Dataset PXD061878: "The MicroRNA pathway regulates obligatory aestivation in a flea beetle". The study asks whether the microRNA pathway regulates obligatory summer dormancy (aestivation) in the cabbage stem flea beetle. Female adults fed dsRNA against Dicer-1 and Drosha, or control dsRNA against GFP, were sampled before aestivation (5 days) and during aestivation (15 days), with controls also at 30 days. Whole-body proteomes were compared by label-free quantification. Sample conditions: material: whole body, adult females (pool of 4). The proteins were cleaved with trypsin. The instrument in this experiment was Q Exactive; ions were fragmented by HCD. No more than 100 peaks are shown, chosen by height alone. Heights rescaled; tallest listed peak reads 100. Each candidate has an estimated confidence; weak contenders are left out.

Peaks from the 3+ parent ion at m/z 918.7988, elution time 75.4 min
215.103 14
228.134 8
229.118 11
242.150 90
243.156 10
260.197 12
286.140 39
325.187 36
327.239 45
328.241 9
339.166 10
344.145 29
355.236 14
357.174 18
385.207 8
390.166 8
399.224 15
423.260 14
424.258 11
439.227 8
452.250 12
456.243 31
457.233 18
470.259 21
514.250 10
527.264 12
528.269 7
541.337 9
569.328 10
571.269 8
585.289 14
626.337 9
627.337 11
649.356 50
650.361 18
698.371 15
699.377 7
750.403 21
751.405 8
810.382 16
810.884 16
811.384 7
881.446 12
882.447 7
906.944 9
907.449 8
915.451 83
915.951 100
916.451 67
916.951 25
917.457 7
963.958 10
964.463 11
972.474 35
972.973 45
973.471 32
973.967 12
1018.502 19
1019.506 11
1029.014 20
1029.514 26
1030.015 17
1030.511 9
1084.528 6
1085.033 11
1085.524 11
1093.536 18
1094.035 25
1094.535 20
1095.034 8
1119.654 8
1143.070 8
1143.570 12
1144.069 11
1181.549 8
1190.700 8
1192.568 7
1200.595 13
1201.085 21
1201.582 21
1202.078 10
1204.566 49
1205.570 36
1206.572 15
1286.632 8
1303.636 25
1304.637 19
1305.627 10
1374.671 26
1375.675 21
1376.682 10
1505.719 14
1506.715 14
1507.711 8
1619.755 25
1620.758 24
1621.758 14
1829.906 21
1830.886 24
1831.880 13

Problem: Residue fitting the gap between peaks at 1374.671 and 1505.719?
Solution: It works out to 131.048, which fits methionine (M) (residue mass 131.040).

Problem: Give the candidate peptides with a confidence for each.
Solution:
1. ALGIDVELNPINMAVGEHMTPEYLK: confident

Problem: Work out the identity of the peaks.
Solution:
m/z 260.20: y2
m/z 423.26: y3
m/z 649.36: y5
m/z 750.40: y6
m/z 881.45: y7
m/z 1018.50: y8
m/z 1204.57: y10
m/z 1303.64: y11
m/z 1374.67: y12
m/z 1505.72: y13
m/z 1619.76: y14
m/z 810.38: y14++
m/z 1829.91: y16
m/z 915.45: y16++
m/z 972.47: y17++
m/z 1029.01: y18++
m/z 1093.54: y19++
m/z 1143.07: y20++
m/z 242.15: b3
m/z 355.24: b4
m/z 470.26: b5
m/z 569.33: b6
m/z 698.37: b7
m/z 906.94: y16-NH3++
m/z 963.96: y17-NH3++
m/z 1084.53: y19-H2O++
m/z 452.25: b5-H2O
m/z 327.24: a4
m/z 541.34: a6
m/z 215.10: internal DV
m/z 228.13: internal LN
m/z 229.12: internal ID
m/z 286.14: internal GID
m/z 325.19: internal LNP
m/z 344.15: internal DVE
m/z 385.21: internal GIDV
m/z 390.17: internal PEY
m/z 399.22: internal LGID
m/z 439.23: internal NPIN
m/z 456.24: internal VELN
m/z 527.26: internal PINMA
m/z 626.34: internal PINMAV
m/z 243.16: b3 isotope
m/z 328.24: a4 isotope
m/z 528.27: internal PINMA isotope
m/z 650.36: y5 isotope
m/z 699.38: b7 isotope
m/z 751.41: y6 isotope
m/z 810.88: y14++ isotope
m/z 811.38: y14++ 2nd isotope
m/z 882.45: y7 isotope
m/z 907.45: y16-NH3++ isotope
m/z 915.95: y16++ isotope
m/z 916.45: y16++ 2nd isotope
m/z 916.95: y16++ 3rd isotope
m/z 964.46: y17-NH3++ isotope
m/z 972.97: y17++ isotope
m/z 973.47: y17++ 2nd isotope
m/z 973.97: y17++ 3rd isotope
m/z 1019.51: y8 isotope
m/z 1029.51: y18++ isotope
m/z 1030.02: y18++ 2nd isotope
m/z 1030.51: y18++ 3rd isotope
m/z 1085.03: y19-H2O++ isotope
m/z 1094.04: y19++ isotope
m/z 1094.54: y19++ 2nd isotope
m/z 1095.03: y19++ 3rd isotope
m/z 1143.57: y20++ isotope
m/z 1144.07: y20++ 2nd isotope
m/z 1205.57: y10 isotope
m/z 1206.57: y10 2nd isotope
m/z 1304.64: y11 isotope
m/z 1375.68: y12 isotope
m/z 1376.68: y12 2nd isotope
m/z 1506.72: y13 isotope
m/z 1507.71: y13 2nd isotope
m/z 1620.76: y14 isotope
m/z 1621.76: y14 2nd isotope

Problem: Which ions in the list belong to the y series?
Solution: y2, y3, y5, y6, y7, y8, y10, y11, y12, y13, y14, y16, y17, y18, y19 and y20.

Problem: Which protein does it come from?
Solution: Glutathione S-transferase (PSYICH_LOCUS7265, A0A9P0CW63), residues 23 to 47.

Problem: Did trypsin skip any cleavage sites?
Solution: None present.

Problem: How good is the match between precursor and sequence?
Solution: Computed m/z 918.7996, giving -0.8 ppm error.